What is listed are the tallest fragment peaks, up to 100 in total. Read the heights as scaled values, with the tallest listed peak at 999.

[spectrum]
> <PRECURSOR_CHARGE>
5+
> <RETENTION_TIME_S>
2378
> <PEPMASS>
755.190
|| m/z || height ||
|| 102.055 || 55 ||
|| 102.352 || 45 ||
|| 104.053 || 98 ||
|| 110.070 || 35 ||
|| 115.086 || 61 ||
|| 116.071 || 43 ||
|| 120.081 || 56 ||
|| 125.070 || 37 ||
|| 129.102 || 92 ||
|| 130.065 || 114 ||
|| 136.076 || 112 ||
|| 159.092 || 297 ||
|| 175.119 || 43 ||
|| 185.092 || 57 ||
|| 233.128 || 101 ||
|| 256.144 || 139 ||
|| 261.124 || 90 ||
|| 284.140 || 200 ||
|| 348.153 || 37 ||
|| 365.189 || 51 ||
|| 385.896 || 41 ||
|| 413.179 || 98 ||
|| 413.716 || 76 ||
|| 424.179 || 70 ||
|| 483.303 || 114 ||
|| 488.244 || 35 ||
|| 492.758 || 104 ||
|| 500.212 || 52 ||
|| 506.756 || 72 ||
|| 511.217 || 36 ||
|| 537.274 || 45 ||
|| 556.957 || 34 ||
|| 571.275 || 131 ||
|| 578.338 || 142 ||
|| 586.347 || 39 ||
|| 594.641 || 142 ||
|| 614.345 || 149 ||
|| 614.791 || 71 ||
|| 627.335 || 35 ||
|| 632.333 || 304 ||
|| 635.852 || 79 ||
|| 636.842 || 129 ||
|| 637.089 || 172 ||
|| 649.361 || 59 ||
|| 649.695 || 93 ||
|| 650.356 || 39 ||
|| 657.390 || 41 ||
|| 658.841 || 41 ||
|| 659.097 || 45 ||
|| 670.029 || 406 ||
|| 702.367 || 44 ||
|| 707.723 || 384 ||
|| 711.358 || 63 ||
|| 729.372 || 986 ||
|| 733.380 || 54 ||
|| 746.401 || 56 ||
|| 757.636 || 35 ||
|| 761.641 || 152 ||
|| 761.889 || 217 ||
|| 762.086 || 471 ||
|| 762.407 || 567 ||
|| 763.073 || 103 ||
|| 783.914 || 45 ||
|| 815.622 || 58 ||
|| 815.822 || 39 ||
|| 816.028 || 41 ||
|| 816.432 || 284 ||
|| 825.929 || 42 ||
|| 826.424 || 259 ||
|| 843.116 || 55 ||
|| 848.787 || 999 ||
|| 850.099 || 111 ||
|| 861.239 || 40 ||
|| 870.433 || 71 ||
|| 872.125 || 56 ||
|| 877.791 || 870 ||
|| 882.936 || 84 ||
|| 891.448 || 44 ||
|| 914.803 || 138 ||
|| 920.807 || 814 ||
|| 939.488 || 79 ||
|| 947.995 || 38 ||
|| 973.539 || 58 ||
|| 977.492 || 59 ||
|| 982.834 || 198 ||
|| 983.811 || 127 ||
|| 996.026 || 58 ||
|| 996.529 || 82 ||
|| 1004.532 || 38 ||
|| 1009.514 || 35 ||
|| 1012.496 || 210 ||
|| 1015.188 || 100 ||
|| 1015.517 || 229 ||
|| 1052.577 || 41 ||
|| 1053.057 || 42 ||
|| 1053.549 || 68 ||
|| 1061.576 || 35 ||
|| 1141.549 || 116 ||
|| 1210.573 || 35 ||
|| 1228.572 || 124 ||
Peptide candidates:
- GRVGLMDPWESPYYIILNANPDDRTPRVQVGSR (prob. 0.99)
Calculated monoisotopic mass: 3770.8951 Da | Bonds covered: 16 of 32 | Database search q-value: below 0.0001 | Protein: Prepilin-type N-terminal cleavage/methylation domain-containing protein (Amuc_0745, B2UQ46) | Position in protein: 144-176 | Protein's organism: Akkermansia muciniphila
Assignments:
175.119: y1
578.338: y10^2
385.896: y10^3
635.852: y11^2
891.448: y16^2
594.641: y16^3
947.995: y17^2
632.333: y17^3
1004.532: y18^2
670.029: y18^3
707.723: y19^3
762.086: y20^3
816.432: y21^3
848.787: y22^3
877.791: y23^3
920.807: y24^3
982.834: y25^3
1015.188: y26^3
483.303: b5
614.345: b6
729.372: b7
365.189: b7^2
826.424: b8
413.716: b8^2
1012.496: b9
506.756: b9^2
1141.549: b10
571.275: b10^2
1228.572: b11
614.791: b11^2
882.936: b15^2
627.335: y11-17^2
733.380: y13-17^2
825.929: y15-17^2
939.488: y17-17^2
1052.577: y19-17^2
711.358: b7-18
1210.573: b11-18
586.347: a6
185.092: internal SP
233.128: internal PY-28
256.144: internal PW-28
261.124: internal PY
284.140: internal PW
348.153: internal SPY
413.179: internal PWE
500.212: internal PWES
511.217: internal SPYY
537.274: internal PYYI
650.356: internal PYYII
102.055: immonium E
104.053: immonium M
136.076: immonium Y
159.092: immonium W
1015.517: y26^3+i

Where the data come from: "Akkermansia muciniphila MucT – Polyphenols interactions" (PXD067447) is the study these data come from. The material is from Akkermansia muciniphila ATCC BAA-835. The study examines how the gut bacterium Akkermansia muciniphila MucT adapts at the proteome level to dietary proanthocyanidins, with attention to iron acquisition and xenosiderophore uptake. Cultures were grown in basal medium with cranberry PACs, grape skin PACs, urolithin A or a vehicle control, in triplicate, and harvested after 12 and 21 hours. Protein digestion was performed with trypsin. MS/MS on Orbitrap Exploris 480, fragmentation by HCD.